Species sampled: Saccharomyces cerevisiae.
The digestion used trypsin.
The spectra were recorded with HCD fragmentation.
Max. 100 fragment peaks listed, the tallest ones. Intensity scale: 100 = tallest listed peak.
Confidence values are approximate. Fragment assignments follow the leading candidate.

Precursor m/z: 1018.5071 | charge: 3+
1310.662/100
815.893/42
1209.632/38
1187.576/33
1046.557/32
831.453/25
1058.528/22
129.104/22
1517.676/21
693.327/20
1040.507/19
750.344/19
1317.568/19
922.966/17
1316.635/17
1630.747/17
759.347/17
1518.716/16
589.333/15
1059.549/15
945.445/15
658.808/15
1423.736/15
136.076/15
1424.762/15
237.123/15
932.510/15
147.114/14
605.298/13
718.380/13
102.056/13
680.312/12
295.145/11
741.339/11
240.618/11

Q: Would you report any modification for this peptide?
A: No, none.

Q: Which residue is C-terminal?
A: Lysine (K)

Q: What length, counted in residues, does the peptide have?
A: 26 amino acid residues.

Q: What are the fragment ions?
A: y1 = 147.114 | y5 = 589.333 | y6 = 718.380 | y7 = 831.453 | y8 = 932.510 | y9 = 1046.557 | y10 = 1209.632 | y10(2+) = 605.298 | y11 = 1310.662 | y12 = 1423.736 | b8 = 945.445 | b9 = 1058.528 | b10 = 1187.576 | b11(2+) = 658.808 | b13 = 1517.676 | b13(2+) = 759.347 | b14 = 1630.747 | b14(2+) = 815.893 | b16(2+) = 922.966 | y1-H2O = 129.104 | b9-H2O = 1040.507 | b12-H2O(2+) = 693.327 | b13-H2O(2+) = 750.344 | b23-H2O(2+) = 1316.635 | immonium E = 102.056 | immonium Y = 136.076

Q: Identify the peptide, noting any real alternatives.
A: TSEFLHETLEESNLITYNTIENAEKK, very high, 99%

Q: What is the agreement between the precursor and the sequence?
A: The expected m/z is 1018.5032, making the error +3.9 ppm.

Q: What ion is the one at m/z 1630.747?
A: m/z 1630.747 represents b14, namely the first 14 residues (TSEFLHETLEESNL), charge 1+.